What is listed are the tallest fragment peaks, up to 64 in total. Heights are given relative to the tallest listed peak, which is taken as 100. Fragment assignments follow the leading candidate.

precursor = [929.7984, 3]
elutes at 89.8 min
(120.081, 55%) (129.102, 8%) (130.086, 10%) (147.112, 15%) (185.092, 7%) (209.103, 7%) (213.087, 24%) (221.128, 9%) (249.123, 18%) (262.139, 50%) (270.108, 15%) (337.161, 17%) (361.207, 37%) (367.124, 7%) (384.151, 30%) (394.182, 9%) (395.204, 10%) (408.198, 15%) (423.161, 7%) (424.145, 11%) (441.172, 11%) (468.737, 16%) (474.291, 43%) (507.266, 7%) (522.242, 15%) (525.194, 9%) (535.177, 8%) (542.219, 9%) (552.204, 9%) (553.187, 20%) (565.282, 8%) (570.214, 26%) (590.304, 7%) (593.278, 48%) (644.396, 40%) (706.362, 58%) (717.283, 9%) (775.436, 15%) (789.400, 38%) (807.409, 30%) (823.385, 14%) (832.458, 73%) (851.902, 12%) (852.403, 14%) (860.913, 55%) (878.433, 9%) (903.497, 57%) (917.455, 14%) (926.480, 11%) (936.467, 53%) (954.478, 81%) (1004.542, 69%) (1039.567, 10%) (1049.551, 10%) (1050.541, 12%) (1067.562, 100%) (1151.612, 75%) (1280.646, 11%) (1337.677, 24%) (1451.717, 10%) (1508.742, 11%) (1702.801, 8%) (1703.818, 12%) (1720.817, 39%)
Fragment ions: y1 +K 147.112 | y2 +D 262.139 | y3 +V 361.207 | y4 +L 474.291 | y6 +GL 644.396 | y7 +M 775.436 | y8 +G 832.458 | y9 +A 903.497 | y10 +T 1004.542 | y11 +F 1151.612 | y12 +E 1280.646 | y13 +G 1337.677 | y14 +N 1451.717 | y15 +G 1508.742 | y17 +PD 1720.817 | y17++ 860.913 | y18++ +L 917.455 | b3 +AQH 337.161 | b4 +A 408.198 | b5 +N 522.242 | b6 +A 593.278 | b7 +I 706.362 | b8 +T 807.409 | b9 +F 954.478 | b10 +L 1067.562 | y1-H2O 129.102 | y1-NH3 130.086 | y17-H2O 1702.801 | y17-H2O++ 851.902 | y17-NH3++ 852.403 | b8-H2O 789.400 | b8-H2O++ 395.204 | b9-H2O 936.467 | b9-H2O++ 468.737 | b10-H2O 1049.551 | b10-NH3 1050.541 | a6 565.282 | a9 926.480 | a10 1039.567 | int PD-CO 185.092 | int HA 209.103 | int PD 213.087 | int TF-CO 221.128 | int TF 249.123 | int PDG 270.108 | int PDGN 384.151 | int HANA 394.182 | int PDGNG 441.172 | int PDGNGE 570.214 | imm F 120.081 | y17-H2O iso1 1703.818
Peptide call: AQHANAITFLPDGNGEFTAGMGLLVDK [high, 99%]
Mods: none; Formula: C123H191N33O39S; Calculated monoisotopic mass: 2786.3698 Da; Error: +1.3 ppm; Share of listed intensity explained: 92%; Cleavages seen: 22 of 26; Measured neutral mass: 2786.373 Da

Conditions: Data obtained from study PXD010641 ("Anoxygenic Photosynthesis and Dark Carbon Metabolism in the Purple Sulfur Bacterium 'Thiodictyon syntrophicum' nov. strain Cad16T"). Species: Candidatus Thiodictyon syntrophicum str. Cad16. Conditions of this sample: strain: Cad16T; genome: GCA_002813775.1; material: cells from in situ dialysis bag culture; medium: autotrophic Pfennig's medium II; setting: Lake Cadagno chemocline, in situ. The protease used was trypsin. Setup: Q Exactive, HCD.